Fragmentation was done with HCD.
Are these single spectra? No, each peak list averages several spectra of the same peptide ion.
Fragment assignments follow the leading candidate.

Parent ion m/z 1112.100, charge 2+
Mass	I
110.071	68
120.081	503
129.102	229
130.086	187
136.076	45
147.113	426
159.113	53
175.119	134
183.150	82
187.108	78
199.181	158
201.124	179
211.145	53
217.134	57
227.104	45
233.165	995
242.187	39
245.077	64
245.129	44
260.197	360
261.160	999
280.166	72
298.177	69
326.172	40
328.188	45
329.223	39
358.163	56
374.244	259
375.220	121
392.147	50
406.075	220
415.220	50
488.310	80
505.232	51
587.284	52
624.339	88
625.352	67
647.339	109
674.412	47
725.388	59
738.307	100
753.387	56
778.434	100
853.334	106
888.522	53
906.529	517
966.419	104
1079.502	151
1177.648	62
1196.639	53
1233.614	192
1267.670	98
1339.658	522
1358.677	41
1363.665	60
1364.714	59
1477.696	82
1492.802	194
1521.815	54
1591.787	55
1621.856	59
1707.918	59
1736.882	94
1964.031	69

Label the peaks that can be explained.
y1 = 147.113 | y2 = 260.197 | y3 = 375.220 | y4 = 488.310 | y6 = 674.412 | y11 = 1177.648 | y14 = 1492.802 | y15 = 1621.856 | y16 = 1736.882 | b2 = 261.160 | b3 = 374.244 | b12 = 1339.658 | b18 = 1964.031 | y1-H2O = 129.102 | y1-NH3 = 130.086 | y2-H2O = 242.187 | a2 = 233.165 | internal SV-CO = 159.113 | internal PI-CO = 183.150 | internal SV = 187.108 | internal IS = 201.124 | internal PI = 211.145 | internal PF-CO = 217.134 | internal EP = 227.104 | internal DE = 245.077 | internal PF = 245.129 | internal PIS-H2O = 280.166 | internal PIS = 298.177 | internal VID = 328.188 | internal LDE = 358.163 | internal SVID = 415.220 | internal PISVID = 625.352 | immonium F = 120.081

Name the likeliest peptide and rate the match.
FILLDEPFAGVDPISVIDIK with a sodium ion in place of a proton (+21.982 Da) (unlocalised) [almost certain, 99%]

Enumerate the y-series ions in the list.
y1, y2, y3, y4, y6, y11, y14, y15 and y16.

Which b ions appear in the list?
b2, b3, b12 and b18.